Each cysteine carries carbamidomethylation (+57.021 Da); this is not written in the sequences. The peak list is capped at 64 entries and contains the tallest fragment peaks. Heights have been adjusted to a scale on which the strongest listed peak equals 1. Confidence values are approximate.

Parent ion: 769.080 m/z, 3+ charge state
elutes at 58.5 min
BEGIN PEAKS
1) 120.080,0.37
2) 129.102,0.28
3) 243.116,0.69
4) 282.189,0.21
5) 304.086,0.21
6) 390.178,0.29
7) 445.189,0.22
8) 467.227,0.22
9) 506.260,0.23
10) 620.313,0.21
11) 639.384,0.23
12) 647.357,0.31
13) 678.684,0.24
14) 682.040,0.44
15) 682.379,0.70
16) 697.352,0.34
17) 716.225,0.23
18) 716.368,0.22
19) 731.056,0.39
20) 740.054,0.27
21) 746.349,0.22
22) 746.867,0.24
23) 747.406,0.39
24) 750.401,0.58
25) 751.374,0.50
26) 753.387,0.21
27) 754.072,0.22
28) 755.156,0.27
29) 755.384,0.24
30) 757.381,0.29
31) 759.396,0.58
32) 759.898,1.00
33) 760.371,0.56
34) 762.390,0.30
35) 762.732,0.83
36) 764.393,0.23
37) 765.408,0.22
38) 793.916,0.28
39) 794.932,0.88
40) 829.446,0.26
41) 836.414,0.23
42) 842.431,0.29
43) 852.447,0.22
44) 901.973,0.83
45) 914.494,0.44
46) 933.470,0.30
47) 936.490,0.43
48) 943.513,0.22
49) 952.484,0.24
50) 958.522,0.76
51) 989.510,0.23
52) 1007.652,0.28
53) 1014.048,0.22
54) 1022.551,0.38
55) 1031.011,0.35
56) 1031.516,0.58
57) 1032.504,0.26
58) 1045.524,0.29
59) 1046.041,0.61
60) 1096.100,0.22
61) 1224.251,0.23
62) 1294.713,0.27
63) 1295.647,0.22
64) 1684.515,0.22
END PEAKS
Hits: {"NFQIVDPKHQEHLVLQFGR": "probable"}
Theoretical neutral mass: 2304.2127 Da | Neutral mass: 2304.218 Da | Residues whose order the peaks leave open: P7-L13, V14-R19
Annotation: 120.080: Imm-F, 390.178: b3, 682.040: y17(3+), 682.379: y17(3+) 13C, 731.056: y18(3+), 793.916: b13(2+), 794.932: y13(2+), 852.447: y14(2+), 901.973: y15(2+), 958.522: y16(2+), 1014.048: y17-17(2+), 1022.551: y17(2+), 1096.100: y18(2+)

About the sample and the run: Sample conditions: run type: standard. Peptide fragmentation: HCD. The peptides are synthetic standards.